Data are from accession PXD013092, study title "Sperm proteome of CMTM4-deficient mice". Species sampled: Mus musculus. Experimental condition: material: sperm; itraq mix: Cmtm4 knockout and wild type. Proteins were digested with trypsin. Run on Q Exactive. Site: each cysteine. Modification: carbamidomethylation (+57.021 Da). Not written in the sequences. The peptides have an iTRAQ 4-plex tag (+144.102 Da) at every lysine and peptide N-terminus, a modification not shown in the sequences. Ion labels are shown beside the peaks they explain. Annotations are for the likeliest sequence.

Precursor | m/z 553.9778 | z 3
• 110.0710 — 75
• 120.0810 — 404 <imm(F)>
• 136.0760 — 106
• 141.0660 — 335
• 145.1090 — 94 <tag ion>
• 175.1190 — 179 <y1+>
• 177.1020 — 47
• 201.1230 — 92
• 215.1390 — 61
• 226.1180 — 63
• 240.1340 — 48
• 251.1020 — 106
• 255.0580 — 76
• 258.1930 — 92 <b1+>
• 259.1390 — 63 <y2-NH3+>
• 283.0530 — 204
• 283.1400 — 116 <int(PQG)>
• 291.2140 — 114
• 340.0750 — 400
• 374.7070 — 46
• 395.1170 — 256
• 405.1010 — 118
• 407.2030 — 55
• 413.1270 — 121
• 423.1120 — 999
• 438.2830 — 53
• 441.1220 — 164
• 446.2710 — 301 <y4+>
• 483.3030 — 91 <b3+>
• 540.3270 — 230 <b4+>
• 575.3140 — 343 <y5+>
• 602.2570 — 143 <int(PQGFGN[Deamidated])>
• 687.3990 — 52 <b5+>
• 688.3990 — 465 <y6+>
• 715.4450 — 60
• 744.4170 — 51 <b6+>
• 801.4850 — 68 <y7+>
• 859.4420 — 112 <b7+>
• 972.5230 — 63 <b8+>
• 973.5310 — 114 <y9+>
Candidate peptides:
1. IPQGFGN[Deamidated]LLEGLTR - very strong
Calculated monoisotopic mass: 1658.9114 Da
Cleavages seen: 10 of 13
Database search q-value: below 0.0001
Observed mass: 1658.912 Da